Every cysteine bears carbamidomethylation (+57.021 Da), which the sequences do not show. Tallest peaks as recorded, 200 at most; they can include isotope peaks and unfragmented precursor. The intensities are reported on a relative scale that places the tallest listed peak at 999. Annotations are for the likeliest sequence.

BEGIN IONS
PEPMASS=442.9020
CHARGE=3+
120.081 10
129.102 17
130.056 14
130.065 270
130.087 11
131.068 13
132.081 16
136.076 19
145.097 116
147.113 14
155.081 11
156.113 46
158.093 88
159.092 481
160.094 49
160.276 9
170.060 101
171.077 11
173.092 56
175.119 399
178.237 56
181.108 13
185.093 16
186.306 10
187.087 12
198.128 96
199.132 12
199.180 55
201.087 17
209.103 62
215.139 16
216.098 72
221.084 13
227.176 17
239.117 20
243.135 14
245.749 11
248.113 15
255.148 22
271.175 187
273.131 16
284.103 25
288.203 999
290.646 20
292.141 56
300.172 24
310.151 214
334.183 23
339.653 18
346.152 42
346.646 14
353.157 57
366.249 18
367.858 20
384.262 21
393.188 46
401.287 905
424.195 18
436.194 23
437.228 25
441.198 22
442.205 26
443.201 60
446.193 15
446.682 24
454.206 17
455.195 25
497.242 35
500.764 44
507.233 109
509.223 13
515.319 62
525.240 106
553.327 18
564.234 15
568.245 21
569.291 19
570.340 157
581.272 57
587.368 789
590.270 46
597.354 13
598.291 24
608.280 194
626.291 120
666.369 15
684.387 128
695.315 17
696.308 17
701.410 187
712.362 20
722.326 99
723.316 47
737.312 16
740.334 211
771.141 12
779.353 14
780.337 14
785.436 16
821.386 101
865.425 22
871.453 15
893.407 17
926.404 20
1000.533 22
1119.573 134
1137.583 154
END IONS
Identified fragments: 175.119: y1, 288.203: y2, 401.287: y3, 587.368: y4, 701.410: y5, 173.092: b2, 310.151: b3, 525.240: b5, 626.291: b6, 740.334: b7, 158.093: y1-NH3, 271.175: y2-NH3, 384.262: y3-NH3, 570.340: y4-NH3, 684.387: y5-NH3, 785.436: y6-NH3, 500.764: y8-NH3^2, 1137.583: y9-NH3, 569.291: y9-NH3^2, 155.081: b2-H2O, 292.141: b3-H2O, 393.188: b4-H2O, 507.233: b5-H2O, 608.280: b6-H2O, 722.326: b7-H2O, 455.195: b8-NH3^2, 145.097: a2, 598.291: a6, 437.228: prec-NH3^3, 181.108: AH-CO internal, 199.180: LL-CO internal, 209.103: AH internal, 216.098: TN internal, 227.176: LL internal, 300.172: WL internal, 353.157: HTN internal, 424.195: AHTN internal, 454.206: HTNT internal, 159.092: Imm-W, 160.094: Imm-W M+1
Hits:
#1 TAHTNTNWLLR	99%
Molecular formula: C58H91N19O17; Calculated mass: 1325.6840 Da; Precursor error: +0.1 ppm; Share of listed intensity explained: 76%; Bonds covered: 8 of 10; Precursor neutral mass: 1325.684 Da; Order not fixed by the main ion series: T1-A2, T4-N5

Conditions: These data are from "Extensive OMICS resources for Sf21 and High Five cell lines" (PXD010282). The study covers Spodoptera frugiperda and Trichoplusia ni. The sample: strain: High Five; material: cells; extract: tryptic peptides, high pH reversed-phase prefractionated; method: MaxQuant Andromeda peak list, HCD FTMS. Cleavage enzyme: trypsin. Processing: isotope clusters collapsed and converted to charge 1; other peaks left as measured.